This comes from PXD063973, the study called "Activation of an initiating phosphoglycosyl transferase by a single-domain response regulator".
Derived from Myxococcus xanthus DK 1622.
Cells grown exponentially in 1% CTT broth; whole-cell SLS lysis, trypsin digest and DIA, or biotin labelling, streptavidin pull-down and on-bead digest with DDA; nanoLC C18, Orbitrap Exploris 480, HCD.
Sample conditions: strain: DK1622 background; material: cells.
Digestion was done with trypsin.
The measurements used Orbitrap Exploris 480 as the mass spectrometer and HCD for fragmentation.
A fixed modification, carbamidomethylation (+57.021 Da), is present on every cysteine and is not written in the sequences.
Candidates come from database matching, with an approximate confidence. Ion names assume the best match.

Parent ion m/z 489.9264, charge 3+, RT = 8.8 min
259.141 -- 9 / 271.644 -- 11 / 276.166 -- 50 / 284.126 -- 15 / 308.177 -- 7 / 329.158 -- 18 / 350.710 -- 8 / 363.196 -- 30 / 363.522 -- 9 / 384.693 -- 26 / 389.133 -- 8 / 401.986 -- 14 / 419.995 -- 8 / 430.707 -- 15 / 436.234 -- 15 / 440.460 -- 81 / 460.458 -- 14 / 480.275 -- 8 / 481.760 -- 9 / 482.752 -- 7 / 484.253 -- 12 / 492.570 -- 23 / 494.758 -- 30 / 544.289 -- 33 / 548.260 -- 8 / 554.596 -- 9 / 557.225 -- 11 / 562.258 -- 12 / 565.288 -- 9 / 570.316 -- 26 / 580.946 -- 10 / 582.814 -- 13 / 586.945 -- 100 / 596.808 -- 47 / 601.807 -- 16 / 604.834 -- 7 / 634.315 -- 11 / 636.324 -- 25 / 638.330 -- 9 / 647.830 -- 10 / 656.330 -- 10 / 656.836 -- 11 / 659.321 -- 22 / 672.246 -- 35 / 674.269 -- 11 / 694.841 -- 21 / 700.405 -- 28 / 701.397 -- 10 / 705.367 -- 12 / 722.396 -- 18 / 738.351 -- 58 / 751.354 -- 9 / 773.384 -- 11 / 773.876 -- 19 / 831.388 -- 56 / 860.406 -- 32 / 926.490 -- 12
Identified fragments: 276.166 y2, 700.405 y6, 350.710 y6^2, 926.490 y8, 570.316 y10^2, 656.330 y12^2, 329.158 b3, 271.644 b5^2, 384.693 b7^2, 482.752 b9^2, 596.808 b11^2, 259.141 y2-NH3, 647.830 y12-NH3^2, 751.354 b7-NH3, 638.330 b12-H2O^2, 484.253 precursor-NH3^3, 656.836 y12^2 M+1
Plausible peptides:
  RGN[+0.9840]GRPEPVVETR, high, 98%
Monoisotopic mass: 1466.7590 Da; Backbone bonds with an ion: 6 of 12; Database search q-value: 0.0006; From protein: non-specific serine/threonine protein kinase (MXAN_2315, Q1D9Y8); Location: 529-541; Organism: Myxococcus xanthus; Neutral mass: 1466.757 Da